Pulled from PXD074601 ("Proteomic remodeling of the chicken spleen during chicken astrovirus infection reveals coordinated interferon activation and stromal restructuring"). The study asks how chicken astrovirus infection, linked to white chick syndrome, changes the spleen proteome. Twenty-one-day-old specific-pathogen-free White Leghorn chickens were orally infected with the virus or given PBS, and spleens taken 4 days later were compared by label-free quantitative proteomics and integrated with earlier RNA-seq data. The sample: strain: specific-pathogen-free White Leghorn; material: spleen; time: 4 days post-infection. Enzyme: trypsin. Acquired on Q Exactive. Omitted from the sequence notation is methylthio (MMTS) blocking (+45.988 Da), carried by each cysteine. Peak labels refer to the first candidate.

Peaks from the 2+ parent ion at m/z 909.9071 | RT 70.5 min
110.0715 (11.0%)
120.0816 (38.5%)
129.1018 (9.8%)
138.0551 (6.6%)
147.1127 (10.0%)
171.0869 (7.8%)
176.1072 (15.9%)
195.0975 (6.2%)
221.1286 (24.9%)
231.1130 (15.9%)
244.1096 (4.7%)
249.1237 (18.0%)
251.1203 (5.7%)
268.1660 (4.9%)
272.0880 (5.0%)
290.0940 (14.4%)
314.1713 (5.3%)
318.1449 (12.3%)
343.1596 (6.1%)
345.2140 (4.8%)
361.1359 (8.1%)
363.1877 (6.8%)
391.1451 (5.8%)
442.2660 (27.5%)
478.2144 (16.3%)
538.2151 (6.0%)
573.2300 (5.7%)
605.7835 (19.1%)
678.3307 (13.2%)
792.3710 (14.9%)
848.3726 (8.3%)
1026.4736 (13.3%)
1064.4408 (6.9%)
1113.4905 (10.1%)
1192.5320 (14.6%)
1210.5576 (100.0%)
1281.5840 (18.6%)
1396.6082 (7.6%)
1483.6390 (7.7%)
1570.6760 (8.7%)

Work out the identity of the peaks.
- 147.1127: y1+
- 363.1877: y3+
- 478.2144: y4+
- 678.3307: y6+
- 792.3710: y7+
- 1026.4736: y9+
- 1113.4905: y10+
- 1210.5576: y11+
- 605.7835: y11++
- 1281.5840: y12+
- 1396.6082: y13+
- 1483.6390: y14+
- 1570.6760: y15+
- 249.1237: b2+
- 538.2151: b5+
- 129.1018: y1-H2O+
- 1192.5320: y11-H2O+
- 231.1130: b2-H2O+
- 318.1449: b3-H2O+
- 221.1286: a2+
- 343.1596: internal APSS
- 361.1359: internal SSDA
- 391.1451: internal TSSD
- 120.0816: Imm-F

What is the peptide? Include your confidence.
1) FTSSDAPSSFNSIDTDK (0.99)

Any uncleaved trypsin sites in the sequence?
Missed cleavages: none.

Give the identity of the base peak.
The peak at m/z 1210.5576 is y11+: the last 11 residues (PSSFNSIDTDK), charge 1+.

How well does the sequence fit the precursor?
Expected m/z 909.9051; deviation +2.2 ppm.